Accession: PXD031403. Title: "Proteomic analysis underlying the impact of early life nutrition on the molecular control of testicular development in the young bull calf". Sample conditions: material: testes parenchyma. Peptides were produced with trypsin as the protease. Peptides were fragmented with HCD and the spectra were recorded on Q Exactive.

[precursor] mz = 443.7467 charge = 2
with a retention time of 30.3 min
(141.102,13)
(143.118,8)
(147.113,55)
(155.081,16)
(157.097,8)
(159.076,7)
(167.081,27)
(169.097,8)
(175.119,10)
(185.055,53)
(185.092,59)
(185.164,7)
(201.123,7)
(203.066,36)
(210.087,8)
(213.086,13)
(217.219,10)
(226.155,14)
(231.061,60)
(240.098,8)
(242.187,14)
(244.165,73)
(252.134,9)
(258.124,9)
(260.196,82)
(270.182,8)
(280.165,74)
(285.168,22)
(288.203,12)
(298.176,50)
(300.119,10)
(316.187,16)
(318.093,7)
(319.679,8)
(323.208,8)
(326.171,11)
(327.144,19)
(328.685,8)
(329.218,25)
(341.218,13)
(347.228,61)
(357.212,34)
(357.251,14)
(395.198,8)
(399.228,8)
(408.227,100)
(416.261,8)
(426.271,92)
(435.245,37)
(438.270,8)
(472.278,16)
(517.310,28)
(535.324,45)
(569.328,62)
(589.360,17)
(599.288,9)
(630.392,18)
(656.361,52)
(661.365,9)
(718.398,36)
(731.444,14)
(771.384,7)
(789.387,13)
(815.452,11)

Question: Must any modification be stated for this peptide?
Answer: No modifications to list.

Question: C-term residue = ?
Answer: K = lysine.

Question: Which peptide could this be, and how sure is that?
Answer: APEELTVK, confident, 98%

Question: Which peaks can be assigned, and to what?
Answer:
141.102 → a2
147.113 → y1
169.097 → b2
329.218 → y3-H2O
347.228 → y3
399.228 → y7-H2O²⁺
408.227 → y7²⁺
589.360 → y5
718.398 → y6
815.452 → y7